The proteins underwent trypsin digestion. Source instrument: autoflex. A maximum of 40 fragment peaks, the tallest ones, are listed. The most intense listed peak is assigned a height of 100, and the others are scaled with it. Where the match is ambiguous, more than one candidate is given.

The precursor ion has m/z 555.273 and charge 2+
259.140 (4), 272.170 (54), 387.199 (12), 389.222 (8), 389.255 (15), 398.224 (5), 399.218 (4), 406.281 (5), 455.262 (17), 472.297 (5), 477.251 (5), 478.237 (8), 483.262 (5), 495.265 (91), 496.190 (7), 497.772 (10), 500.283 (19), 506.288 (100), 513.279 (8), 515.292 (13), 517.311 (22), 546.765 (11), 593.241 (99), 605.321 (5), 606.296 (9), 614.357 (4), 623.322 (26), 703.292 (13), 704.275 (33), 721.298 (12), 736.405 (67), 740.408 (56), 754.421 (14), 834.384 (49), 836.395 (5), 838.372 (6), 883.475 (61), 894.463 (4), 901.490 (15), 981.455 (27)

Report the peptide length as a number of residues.
Peptide length = 9 residues.

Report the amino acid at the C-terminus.
Arginine (R)

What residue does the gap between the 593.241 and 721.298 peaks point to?
Gap of 128.057 observed, consistent with residue mass 128.059 for glutamine (Q).

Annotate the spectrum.
  259.14 b2-NH3
  272.17 y2
  389.26 b3
  495.27 y5-H3PO4
  496.19 y4
  500.28 b4-NH3
  506.29 precursor-H3PO4++
  517.31 b4
  546.77 precursor-NH3++
  593.24 y5
  614.36 b5
  623.32 y6-H3PO4
  703.29 y6-H2O
  704.28 y6-NH3
  721.30 y6
  736.41 y7-H3PO4
  740.41 b7-H3PO4
  834.38 y7
  838.37 b7
  883.48 y8-H3PO4
  981.46 y8

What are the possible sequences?
KFLQPGS[Phospho]PR
Conf.: 99%

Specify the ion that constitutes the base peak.
The m/z 506.288 peak is precursor-H3PO4++, meaning the whole peptide after loss of phosphoric acid.

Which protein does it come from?
Glutathione S-transferase A1 (GSTA1, P08263), residues 196 to 204; the same sequence is also encoded elsewhere (other genes: 2).

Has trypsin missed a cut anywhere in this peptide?
Cleavage did not occur after K1; the total is 1.

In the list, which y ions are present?
y2, y4, y5, y6, y7 and y8.